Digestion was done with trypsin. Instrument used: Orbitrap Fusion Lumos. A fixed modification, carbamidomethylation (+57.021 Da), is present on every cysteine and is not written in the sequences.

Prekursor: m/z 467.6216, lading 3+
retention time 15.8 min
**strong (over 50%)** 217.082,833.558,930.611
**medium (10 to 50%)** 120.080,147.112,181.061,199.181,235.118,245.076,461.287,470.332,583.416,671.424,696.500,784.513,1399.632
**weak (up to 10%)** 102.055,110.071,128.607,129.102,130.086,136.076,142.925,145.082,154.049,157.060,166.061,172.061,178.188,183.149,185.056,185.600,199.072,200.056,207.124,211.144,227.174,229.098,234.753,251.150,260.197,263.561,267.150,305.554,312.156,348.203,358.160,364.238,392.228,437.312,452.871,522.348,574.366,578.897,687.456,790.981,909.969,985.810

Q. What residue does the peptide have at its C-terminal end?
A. K (lysine).

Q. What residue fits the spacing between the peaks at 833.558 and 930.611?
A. The gap amounts to 97.053; the matching residue is proline (P) at residue mass 97.053.

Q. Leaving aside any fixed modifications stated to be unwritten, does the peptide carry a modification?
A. No, none to report.

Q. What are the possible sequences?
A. DELLPHILPLLK, 99%

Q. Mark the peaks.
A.
  102.055 immonium E
  110.071 immonium H
  129.102 y1-H2O
  130.086 y1-NH3
  147.112 y1
  183.149 int(LP-CO)
  199.181 int(LL-CO)
  207.124 int(PH-CO)
  211.144 int(LP)
  217.082 a2
  227.174 int(LL)
  235.118 int(PH)
  245.076 b2
  251.150 int(HI)
  260.197 y2
  348.203 int(LPH)
  358.160 b3
  437.312 int(ILPL)
  461.287 int(LLPH)
  470.332 y4
  522.348 y9++
  578.897 y10++
  583.416 y5
  671.424 int(PHILPL)
  696.500 y6
  833.558 y7
  930.611 y8

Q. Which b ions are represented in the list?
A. b2 and b3.

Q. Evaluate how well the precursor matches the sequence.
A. The m/z calculates to 467.6219, so the error is -0.7 ppm.